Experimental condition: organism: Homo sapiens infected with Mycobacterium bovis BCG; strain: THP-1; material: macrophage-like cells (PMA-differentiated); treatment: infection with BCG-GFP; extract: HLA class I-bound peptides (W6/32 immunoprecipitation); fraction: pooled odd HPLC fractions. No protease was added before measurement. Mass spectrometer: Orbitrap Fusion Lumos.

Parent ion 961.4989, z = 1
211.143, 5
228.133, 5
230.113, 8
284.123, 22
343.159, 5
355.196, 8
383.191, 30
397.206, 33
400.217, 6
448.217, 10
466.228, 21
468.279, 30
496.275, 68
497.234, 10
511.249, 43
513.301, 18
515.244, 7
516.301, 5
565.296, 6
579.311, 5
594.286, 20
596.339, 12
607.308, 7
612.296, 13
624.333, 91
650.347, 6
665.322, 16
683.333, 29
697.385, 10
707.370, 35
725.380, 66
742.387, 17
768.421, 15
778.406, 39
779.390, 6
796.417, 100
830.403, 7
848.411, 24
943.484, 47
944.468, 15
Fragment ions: 211.143 b2, 228.133 int(VQ), 230.113 int(QT), 284.123 int(PAD), 343.159 int(DVQ), 383.191 int(PADV), 397.206 b4, 400.217 int(VQTA), 448.217 y4-H2O, 466.228 y4, 468.279 a5, 496.275 b5, 511.249 int(PADVQ), 565.296 y5, 596.339 a6, 607.308 b6-NH3, 612.296 int(PADVQT), 624.333 b6, 697.385 a7, 707.370 b7-H2O, 725.380 b7, 768.421 a8, 778.406 b8-H2O, 779.390 b8-NH3, 796.417 b8, 830.403 y8-H2O, 848.411 y8, 943.484 prec-H2O, 944.468 prec-NH3
First choice: LPADVQTAF - 0.99
Mods: none; Precursor mass error: -0.0 ppm; Matched intensity: 85%; Backbone bonds with an ion: 7 of 8; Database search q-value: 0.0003; From protein: Peroxisomal ATPase PEX6 (PEX6, Q13608); Residues: 579-587; Precursor neutral mass: 960.492 Da; Residues whose order the peaks leave open: A3-D4